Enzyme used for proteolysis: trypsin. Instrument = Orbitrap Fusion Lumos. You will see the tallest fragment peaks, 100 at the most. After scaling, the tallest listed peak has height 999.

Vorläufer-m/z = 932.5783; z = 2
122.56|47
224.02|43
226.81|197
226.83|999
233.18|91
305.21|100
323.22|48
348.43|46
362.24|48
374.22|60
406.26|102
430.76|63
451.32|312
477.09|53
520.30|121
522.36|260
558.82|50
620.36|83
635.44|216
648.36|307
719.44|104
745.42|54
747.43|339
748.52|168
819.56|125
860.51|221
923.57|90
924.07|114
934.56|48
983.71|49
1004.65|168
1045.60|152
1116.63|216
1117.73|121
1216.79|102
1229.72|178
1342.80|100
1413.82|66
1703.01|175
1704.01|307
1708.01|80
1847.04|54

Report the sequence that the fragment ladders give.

At charge 2+, a precursor m/z of 932.5783 gives a neutral mass of 1863.142 Da.

The y-ion series, read from the C-terminus, with a start of 19.018 (water plus a proton):
y1 451.32: +432.30 = K(+304.21)
y2 522.36: +71.04 = A
y3 635.44: +113.08 = L/I
y4 748.52: +113.08 = L/I
y5 819.56: +71.04 = A
y7 1004.65: +185.09 = possibly A + N, or G + Q (order not shown)
y8 1117.73: +113.08 = L/I
y9 1216.79: +99.06 = V
From the last y ion up to MH+: 647.36 = residues not identified by this step

b series, N-terminal residue first, counted from a proton (1.007):
b1 406.26: +405.25 = T with the terminal +304.21
b2 520.30: +114.04 = N
b3 648.36: +128.06 = Q
b4 747.43: +99.07 = V
b5 860.51: +113.08 = L/I
b7 1045.60: +185.09 = possibly A + N, or G + Q (order not shown)
b8 1116.63: +71.03 = A
b9 1229.72: +113.09 = L/I
b10 1342.80: +113.08 = L/I
b11 1413.82: +71.02 = A
Final b -> MH+ less water: 432.32 = K(+304.21)

These steps get as far as [TMTpro]-TNQVL{185.09}ALLAK[TMTpro], leaving the gaps open. L = Leu or Ile.

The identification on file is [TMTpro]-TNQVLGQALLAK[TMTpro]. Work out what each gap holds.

- GQ: calculated 185.080, observed 185.09
Peptide mass: 1863.144 Da (calculated).

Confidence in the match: 0.99
Assigned peaks: 305.21: cleaved tag; 406.26: b1; 451.32: y1; 520.30: b2; 522.36: y2; 620.36: a3; 635.44: y3; 648.36: b3; 719.44: a4; 747.43: b4; 748.52: y4; 819.56: y5; 860.51: b5; 923.57: prec-H2O²⁺; 924.07: prec-NH3²⁺; 1004.65: y7; 1045.60: b7; 1116.63: b8; 1117.73: y8; 1216.79: y9; 1229.72: b9; 1342.80: b10; 1413.82: b11